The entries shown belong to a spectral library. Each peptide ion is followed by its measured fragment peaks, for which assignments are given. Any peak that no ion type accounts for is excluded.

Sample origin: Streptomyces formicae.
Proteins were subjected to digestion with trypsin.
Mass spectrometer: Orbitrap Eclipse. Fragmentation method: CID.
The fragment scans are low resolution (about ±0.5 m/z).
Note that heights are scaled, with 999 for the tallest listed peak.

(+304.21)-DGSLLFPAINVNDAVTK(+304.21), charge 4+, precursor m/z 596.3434
276.74 132 y2^2
326.21 46 y3^2
395.70 293 b5^2
451.32 338 y1
452.25 54 y1+i
469.29 691 b6^2
525.96 99 y7^2
552.41 999 y2
582.82 40 y8^2
609.82 44 b9^2
651.45 91 y3
677.41 186 b4
678.38 51 b4+i
714.42 127 y11-H2O^2
716.52 68 b11^2
723.44 628 y11^2
790.47 523 b5
791.48 175 b5+i
796.94 51 y12^2
866.91 155 b14^2
937.55 318 b6
938.55 198 b6+i
Conf.: confident

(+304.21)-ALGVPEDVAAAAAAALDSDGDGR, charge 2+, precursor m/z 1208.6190
376.16 107 b1
404.21 168 y4
489.33 257 b2
546.38 378 b3
547.28 149 b3+i
606.25 365 y6
607.24 90 y6+i
617.47 236 a4
645.47 999 b4
646.42 314 b4+i
721.22 73 y7
834.52 74 y8
871.57 60 b6
905.42 172 y9
906.30 100 y9+i
976.43 149 y10
977.54 113 y10+i
986.63 359 b7
1047.48 221 y11
1048.43 149 y11+i
1085.55 123 b8
1118.56 180 y12
1119.45 110 y12+i
1156.65 127 b9
1157.63 85 b9+i
1189.56 126 y13
1227.59 75 b10
1260.68 113 y14
1298.80 119 b11
1331.67 207 y15
1369.78 151 b12
1430.69 378 y16
1440.76 150 b13
1441.73 105 b13+i
1511.75 88 b14
1545.66 100 y17
1546.74 99 y17+i
1582.89 96 b15
1754.78 74 y19-NH3
1771.76 753 y19
1810.98 122 b17
Conf.: confident